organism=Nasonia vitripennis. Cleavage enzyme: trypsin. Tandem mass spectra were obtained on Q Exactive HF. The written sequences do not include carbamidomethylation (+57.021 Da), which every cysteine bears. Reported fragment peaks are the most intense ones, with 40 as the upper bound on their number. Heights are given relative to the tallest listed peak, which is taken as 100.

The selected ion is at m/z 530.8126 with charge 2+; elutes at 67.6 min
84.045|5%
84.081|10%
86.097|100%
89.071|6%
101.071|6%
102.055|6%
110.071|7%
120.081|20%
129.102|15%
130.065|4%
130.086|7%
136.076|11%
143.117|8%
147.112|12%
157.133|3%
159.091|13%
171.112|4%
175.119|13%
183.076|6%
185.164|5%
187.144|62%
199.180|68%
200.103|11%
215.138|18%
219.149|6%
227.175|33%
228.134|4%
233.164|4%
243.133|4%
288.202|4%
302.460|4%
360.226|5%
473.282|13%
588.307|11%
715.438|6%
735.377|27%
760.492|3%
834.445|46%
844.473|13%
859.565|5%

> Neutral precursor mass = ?
It comes to 1059.611 Da, via (m/z − 1.00728) × 2.

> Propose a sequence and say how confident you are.
1. LIVFDNALR (99%)

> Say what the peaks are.
L/I immonium (86.097); a2 (199.180); y7 (834.445); b2 (227.175); y6 (735.377); F immonium (120.081); y4 (473.282); y1 (175.119); y5 (588.307); internal-IVF (360.226); y2 (288.202)

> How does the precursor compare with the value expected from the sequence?
The m/z should be 530.8111 in theory, so the error is +2.8 ppm.

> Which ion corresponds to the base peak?
The identity of the m/z 86.097 peak is L/I immonium: the immonium ion of leucine or isoleucine.

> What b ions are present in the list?
b2.

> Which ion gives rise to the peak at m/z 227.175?
m/z 227.175 is b2: the first 2 residues (LI), charge 1+.